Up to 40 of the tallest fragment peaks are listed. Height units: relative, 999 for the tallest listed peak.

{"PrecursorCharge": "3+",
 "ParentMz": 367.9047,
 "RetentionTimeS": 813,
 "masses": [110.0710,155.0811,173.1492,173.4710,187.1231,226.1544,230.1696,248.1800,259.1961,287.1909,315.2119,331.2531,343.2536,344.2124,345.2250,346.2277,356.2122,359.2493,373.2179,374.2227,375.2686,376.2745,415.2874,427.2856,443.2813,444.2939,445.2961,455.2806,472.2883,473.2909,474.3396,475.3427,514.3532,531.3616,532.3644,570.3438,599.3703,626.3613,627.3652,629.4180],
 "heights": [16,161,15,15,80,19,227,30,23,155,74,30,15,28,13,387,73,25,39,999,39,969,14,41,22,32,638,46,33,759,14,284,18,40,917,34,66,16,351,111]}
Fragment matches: 376.2745 y1 +K[+229.1629]; 475.3427 y2 +V; 532.3644 y3 +G; 629.4180 y4 +P; 315.2119 y4++; 287.1909 b1 +[+229.1629]-G; 374.2227 b2 +S; 473.2909 b3 +V; 570.3438 b4 +P; 627.3652 b5 +G; 359.2493 y1-NH3; 514.3532 y3-H2O; 356.2122 b2-H2O; 455.2806 b3-H2O; 259.1961 a1; 346.2277 a2; 445.2961 a3; 599.3703 a5; 155.0811 internal PG; 230.1696 intact tag
Call: [+229.1629]-GSVPGVK[+229.1629] (confident)
Mods: a TMT 6/10/11-plex tag on the N-terminus and a TMT 6/10/11-plex tag on K7; Molecular formula: C44[13C]8H90N10[15N]2O13; Calculated monoisotopic mass: 1100.6959 Da; Mass error: -3.3 ppm; Source protein: Large ribosomal subunit protein uL3 (CTHT_0004490, G0RXW1); Protein positions: 327-333; Taxon: Chaetomium thermophilum

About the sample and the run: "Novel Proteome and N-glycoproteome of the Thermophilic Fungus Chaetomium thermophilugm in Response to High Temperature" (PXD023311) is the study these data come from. Sample: Thermochaetoides thermophila. Sample details: strain: CGMCC 3.17990; material: mycelium; medium: CCM medium; time: 3 days growth; temperature: 30, 50 and 55 °C mixed in one TMT set; fraction: 16. The proteins had been digested by trypsin. Which instrument and fragmentation? Q Exactive Plus and HCD.